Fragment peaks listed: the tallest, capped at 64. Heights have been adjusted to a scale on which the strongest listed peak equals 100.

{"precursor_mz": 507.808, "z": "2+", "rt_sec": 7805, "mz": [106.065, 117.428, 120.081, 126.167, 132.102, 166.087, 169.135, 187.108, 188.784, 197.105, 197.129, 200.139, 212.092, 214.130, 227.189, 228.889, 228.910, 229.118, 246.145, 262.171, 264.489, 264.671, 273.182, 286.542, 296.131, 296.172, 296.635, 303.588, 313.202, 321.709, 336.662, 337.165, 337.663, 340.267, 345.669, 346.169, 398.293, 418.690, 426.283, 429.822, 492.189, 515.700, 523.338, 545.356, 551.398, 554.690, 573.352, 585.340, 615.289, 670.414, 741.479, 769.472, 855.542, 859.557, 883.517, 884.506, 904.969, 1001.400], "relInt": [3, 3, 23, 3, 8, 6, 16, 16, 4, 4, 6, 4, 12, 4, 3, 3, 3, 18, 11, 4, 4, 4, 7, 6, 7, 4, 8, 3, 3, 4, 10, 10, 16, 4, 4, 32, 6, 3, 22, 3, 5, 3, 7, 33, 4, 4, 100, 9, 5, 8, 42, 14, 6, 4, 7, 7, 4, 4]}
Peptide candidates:
1) GRVLFPVNL	99%
PTMs: none
Formula: C48H79N13O11
Calculated mass: 1013.6022 Da
Bond coverage: 6 of 8
Stretches of unproven order: G1-R2, P6-V7
Assignments: 120.081 -> imm(F) | 132.102 -> y1 | 197.105 -> b2-NH3 | 214.130 -> b2 | 229.118 -> y2-NH3 | 246.145 -> y2 | 296.172 -> b3-NH3 | 313.202 -> b3 | 426.283 -> b4 | 545.356 -> a5 | 573.352 -> b5 | 741.479 -> a7 | 769.472 -> b7 | 883.517 -> b8

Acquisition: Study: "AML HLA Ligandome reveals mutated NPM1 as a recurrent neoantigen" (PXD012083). The sample is from Homo sapiens. Conditions of this sample: material: peripheral blood mononuclear cells; clinical group: acute myeloid leukemia; extract: HLA-bound peptides (immunoprecipitation). Enzyme: none (no digestion step). Fragmentation: HCD.